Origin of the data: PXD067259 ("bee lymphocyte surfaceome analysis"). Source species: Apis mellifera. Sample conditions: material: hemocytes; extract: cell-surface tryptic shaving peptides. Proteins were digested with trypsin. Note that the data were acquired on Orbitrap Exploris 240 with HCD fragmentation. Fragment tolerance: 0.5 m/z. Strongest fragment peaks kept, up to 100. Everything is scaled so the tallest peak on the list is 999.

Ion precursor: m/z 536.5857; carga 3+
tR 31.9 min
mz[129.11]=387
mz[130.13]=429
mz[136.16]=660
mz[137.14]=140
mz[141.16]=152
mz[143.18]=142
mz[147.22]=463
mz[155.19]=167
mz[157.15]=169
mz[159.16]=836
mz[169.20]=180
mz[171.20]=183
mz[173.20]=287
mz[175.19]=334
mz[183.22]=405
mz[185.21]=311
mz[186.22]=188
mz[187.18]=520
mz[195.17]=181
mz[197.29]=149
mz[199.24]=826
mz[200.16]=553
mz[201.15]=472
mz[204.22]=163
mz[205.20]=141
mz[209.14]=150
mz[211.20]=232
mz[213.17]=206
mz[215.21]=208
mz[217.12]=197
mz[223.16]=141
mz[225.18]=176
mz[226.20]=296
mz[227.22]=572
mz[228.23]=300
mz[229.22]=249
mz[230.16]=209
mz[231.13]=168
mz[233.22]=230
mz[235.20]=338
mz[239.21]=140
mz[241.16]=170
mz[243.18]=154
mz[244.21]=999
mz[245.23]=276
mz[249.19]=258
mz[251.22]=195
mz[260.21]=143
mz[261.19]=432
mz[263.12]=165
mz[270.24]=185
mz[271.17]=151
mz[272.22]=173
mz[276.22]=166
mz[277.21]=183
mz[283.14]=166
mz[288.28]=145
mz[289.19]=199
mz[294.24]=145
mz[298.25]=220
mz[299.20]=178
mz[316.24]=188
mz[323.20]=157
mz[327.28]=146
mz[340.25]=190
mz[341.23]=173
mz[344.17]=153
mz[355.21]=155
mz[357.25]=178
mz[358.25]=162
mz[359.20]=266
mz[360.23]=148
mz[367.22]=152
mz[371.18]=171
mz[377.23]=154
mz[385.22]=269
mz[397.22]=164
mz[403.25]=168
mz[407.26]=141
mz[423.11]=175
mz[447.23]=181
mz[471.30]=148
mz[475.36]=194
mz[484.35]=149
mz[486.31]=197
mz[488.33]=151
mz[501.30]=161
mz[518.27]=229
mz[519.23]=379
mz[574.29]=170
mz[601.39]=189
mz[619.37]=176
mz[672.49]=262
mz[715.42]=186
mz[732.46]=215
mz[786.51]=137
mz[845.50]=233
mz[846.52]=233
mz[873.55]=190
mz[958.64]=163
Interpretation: SVESVEDFDNEIPK (high, 99%)
Modifications: none | Elemental formula: C69H106N16O28 | Backbone bonds with an ion: 8 of 13 | Order taken from the database: S1-V2, V5-F8, D9-N10
Fragment ions:
y2 244.21
a2 159.16
b2 187.18
y1 147.22
y1-18 129.11
b4-18 385.22
y4 486.31
b3 316.24
y6 715.42
b8^2+ 447.23
b2-18 169.20
y3 357.25
b4 403.25